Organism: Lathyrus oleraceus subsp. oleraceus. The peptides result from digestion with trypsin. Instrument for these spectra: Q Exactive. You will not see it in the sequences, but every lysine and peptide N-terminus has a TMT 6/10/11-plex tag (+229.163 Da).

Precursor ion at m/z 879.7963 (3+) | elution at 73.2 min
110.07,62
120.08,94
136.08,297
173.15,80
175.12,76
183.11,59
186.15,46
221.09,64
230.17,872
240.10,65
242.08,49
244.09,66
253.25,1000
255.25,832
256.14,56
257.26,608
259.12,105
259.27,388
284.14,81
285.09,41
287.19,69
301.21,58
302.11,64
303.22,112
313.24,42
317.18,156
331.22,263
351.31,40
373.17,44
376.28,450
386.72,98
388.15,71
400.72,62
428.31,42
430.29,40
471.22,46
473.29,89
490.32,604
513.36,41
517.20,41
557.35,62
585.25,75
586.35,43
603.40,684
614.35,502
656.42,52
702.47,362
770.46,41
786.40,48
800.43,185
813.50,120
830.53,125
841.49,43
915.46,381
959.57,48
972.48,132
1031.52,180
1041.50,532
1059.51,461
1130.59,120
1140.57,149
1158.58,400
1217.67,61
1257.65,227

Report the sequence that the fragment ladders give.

Given a precursor m/z of 879.7963 and a charge of 3+, the neutral mass equals 2636.367 Da.

y fragments, read from the C-terminus, starting with one water and one proton (19.018):
y1 376.28: +357.26 = K(+229.16)
y2 490.32: +114.04 = N
y3 603.40: +113.08 = L/I
y4 702.47: +99.07 = V
y5 830.53: +128.06 = Q
y6 959.57: +129.04 = E
y? 1217.67: +258.10 = perhaps E + E
Going from the last y ion to the whole peptide (MH+): 1419.70 = an unassigned stretch

The b series is read from the N-terminus and starts from a proton (1.007):
b1 331.22: +330.21 = T with the terminal +229.16
b3 614.35: +283.13 = possibly P + W (order not shown)
b4 800.43: +186.08 = W
b5 915.46: +115.03 = D
b6 972.48: +57.02 = G
b7 1059.51: +87.03 = S
b8 1158.58: +99.07 = V
b9 1257.65: +99.07 = V

The complement of y 1217.67 lies 163.06 from b 1257.65: Y

So far the sequence reads T[gap 283.13]WDGSVVY[gap 258.10]EQVLNK, with masses in place of the unread parts. Mass does not tell L from I, so L stands for either.

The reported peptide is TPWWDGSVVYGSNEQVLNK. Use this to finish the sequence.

PW weighs 283.132, for the gap of 283.13.
GSN weighs 258.096, for the gap of 258.10.
Peptide mass: 2636.364 Da (calculated).

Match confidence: secure, 99%
Assignments: 136.08 [Imm-Y] | 221.09 [internal YG] | 230.17 [whole tag] | 244.09 [internal NE] | 256.14 [internal PW-28] | 284.14 [internal PW] | 302.11 [internal WD] | 303.22 [a(1)] | 331.22 [b(1)] | 373.17 [internal WW] | 376.28 [y(1)] | 388.15 [internal GSNE] | 471.22 [internal NEQV] | 473.29 [y(2)-17] | 490.32 [y(2)] | 585.25 [internal PWWD] | 586.35 [a(3)] | 603.40 [y(3)] | 614.35 [b(3)] | 702.47 [y(4)] | 800.43 [b(4)] | 813.50 [y(5)-17] | 830.53 [y(5)] | 915.46 [b(5)] | 959.57 [y(6)] | 972.48 [b(6)] | 1031.52 [a(7)] | 1041.50 [b(7)-18] | 1059.51 [b(7)] | 1130.59 [a(8)] | 1140.57 [b(8)-18] | 1158.58 [b(8)] | 1217.67 [y(9)] | 1257.65 [b(9)]